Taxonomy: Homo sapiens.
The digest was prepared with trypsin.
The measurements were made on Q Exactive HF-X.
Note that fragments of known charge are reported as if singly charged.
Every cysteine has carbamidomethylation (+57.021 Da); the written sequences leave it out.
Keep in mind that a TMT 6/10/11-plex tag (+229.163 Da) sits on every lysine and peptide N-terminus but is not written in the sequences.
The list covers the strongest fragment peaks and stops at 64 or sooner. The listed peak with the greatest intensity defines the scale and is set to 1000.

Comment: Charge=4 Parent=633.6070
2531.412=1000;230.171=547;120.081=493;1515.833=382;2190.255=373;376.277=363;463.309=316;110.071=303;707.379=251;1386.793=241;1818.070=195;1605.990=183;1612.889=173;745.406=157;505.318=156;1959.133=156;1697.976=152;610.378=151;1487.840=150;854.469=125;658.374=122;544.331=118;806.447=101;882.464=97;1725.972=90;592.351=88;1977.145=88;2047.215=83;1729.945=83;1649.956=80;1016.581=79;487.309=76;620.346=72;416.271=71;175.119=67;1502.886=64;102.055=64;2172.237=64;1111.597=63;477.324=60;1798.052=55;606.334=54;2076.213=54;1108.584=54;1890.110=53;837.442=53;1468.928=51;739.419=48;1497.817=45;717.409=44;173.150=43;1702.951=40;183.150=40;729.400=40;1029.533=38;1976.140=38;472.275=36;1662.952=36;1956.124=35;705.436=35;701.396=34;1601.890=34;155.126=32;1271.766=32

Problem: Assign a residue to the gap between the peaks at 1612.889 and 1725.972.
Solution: The interval measures 113.083 and matches leucine or isoleucine (L/I), residue mass 113.084.

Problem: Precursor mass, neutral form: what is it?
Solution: Applying (m/z − 1.00728) × 4 yields 2530.399 Da.

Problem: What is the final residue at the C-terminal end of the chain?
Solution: K, lysine.

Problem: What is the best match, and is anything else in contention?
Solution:
#1 SVQNSHFKEPLVSDEK	99%

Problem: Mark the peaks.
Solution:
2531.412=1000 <precursor>;230.171=547 <cleaved tag>;120.081=493 <Imm-F>;1515.833=382 <b9>;2190.255=373 <none>;376.277=363 <y1>;463.309=316 <none>;110.071=303 <Imm-H>;707.379=251 <y4>;1386.793=241 <b8>;1818.070=195 <none>;1605.990=183 <none>;1612.889=173 <b10>;745.406=157 <b5>;505.318=156 <y2>;1959.133=156 <none>;1697.976=152 <a11>;610.378=151 <none>;1487.840=150 <a9>;854.469=125 <a6>;658.374=122 <b4>;544.331=118 <b3>;806.447=101 <y5>;882.464=97 <b6>;1725.972=90 <b11>;592.351=88 <none>;1977.145=88 <none>;2047.215=83 <none>;1729.945=83 <none>;1649.956=80 <y10>;1016.581=79 <y7>;487.309=76 <y2-H2O>;620.346=72 <y3>;416.271=71 <b2>;175.119=67 <none>;1502.886=64 <y9>;102.055=64 <Imm-E>;2172.237=64 <none>;1111.597=63 <none>;477.324=60 <none>;1798.052=55 <none>;606.334=54 <none>;2076.213=54 <none>;1108.584=54 <none>;1890.110=53 <none>;837.442=53 <none>;1468.928=51 <none>;739.419=48 <none>;1497.817=45 <b9-H2O>;717.409=44 <a5>;173.150=43 <none>;1702.951=40 <none>;183.150=40 <none>;729.400=40 <none>;1029.533=38 <b7>;1976.140=38 <none>;472.275=36 <none>;1662.952=36 <none>;1956.124=35 <none>;705.436=35 <none>;701.396=34 <none>;1601.890=34 <none>;155.126=32 <none>;1271.766=32 <none>

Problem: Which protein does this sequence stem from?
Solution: Dual specificity protein kinase TTK (TTK, P33981), residues 329 to 344.

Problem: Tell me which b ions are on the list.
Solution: b2, b3, b4, b5, b6, b7, b8, b9, b10 and b11.

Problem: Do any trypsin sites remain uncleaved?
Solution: The sequence shows 1: after K8.